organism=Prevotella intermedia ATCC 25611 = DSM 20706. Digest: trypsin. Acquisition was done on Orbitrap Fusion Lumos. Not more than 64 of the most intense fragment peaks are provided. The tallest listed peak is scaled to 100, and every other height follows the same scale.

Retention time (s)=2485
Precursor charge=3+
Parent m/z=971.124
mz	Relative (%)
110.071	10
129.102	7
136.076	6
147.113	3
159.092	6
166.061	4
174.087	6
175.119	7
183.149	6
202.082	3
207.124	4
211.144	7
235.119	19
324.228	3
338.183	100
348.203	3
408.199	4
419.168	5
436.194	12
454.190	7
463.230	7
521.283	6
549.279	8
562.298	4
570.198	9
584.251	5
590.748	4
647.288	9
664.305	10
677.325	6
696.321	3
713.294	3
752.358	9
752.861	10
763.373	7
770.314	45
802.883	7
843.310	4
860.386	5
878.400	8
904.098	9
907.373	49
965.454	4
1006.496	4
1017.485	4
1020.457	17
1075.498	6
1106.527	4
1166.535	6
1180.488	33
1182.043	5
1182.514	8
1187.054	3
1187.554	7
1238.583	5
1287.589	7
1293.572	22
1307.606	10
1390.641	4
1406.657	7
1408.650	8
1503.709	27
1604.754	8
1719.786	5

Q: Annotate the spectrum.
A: 175.119 y1 +R; 338.183 y2 +Y; 584.251 y4 +MD; 713.294 y5 +E; 770.314 y6 +G; 907.373 y7 +H; 454.190 y7 2+; 1020.457 y8 +I; 1180.488 y9 +C[Carbamidomethyl]; 590.748 y9 2+; 1293.572 y10 +L; 647.288 y10 2+; 1406.657 y11 +I; 1503.709 y12 +P; 752.358 y12 2+; 1604.754 y13 +T; 802.883 y13 2+; 1719.786 y14 +D; 1017.485 y16 2+ +KW; 1182.043 y19 2+ +DVD; 1238.583 y20 2+ +L; 904.098 y22 3+ +PH; 202.082 b2 +NS; 436.194 b4 +PH; 549.279 b5 +L; 664.305 b6 +D; 763.373 b7 +V; 878.400 b8 +D; 1006.496 b9 +K; 1307.606 b11 +WD; 1408.650 b12 +T; 1287.589 b22 2+; 419.168 b4-NH3; 1390.641 b12-H2O; 696.321 b12-NH3 2+; 174.087 a2; 408.199 a4; 521.283 a5; 965.454 precursor-NH3 3+; 183.149 PI-CO internal; 207.124 PH-CO internal; 211.144 PI internal; 235.119 PH internal; 324.228 PIL internal; 348.203 PHL internal; 463.230 PHLD internal; 562.298 PHLDV internal; 677.325 PHLDVD internal; 110.071 imm(H); 136.076 imm(Y); 159.092 imm(W); 752.861 y12 2+ isotope

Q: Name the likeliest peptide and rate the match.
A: NSPHLDVDKWDTPILC[Carbamidomethyl]IHGEMDYR (very strong)